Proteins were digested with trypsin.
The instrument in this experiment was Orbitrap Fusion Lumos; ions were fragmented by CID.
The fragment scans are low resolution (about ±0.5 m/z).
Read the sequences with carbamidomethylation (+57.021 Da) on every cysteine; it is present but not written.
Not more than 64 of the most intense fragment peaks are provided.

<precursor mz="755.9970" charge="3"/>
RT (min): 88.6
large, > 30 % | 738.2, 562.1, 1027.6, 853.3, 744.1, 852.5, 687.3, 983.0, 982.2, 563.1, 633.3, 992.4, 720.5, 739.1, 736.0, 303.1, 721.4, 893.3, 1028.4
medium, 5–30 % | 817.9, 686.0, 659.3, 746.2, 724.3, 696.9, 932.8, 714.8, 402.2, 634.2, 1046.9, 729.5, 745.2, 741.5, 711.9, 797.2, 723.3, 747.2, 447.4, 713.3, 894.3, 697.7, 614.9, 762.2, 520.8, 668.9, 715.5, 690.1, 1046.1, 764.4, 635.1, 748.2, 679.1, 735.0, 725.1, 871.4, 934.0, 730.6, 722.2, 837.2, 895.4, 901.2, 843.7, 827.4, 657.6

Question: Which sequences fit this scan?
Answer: GKEYDEFIDEFMEACVQR
How sure: 99%

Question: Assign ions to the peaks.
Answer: 303.1 [y2] | 402.2 [y3] | 520.8 [y8++] | 562.1 [y4] | 633.3 [y5] | 687.3 [b11++] | 722.2 [b6] | 762.2 [y6] | 837.2 [y13++] | 853.3 [b14++] | 893.3 [y7] | 894.3 [y7 isotope] | 932.8 [b15++] | 982.2 [b8 or b16++]

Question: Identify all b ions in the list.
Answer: b6, b11, b14 and b15.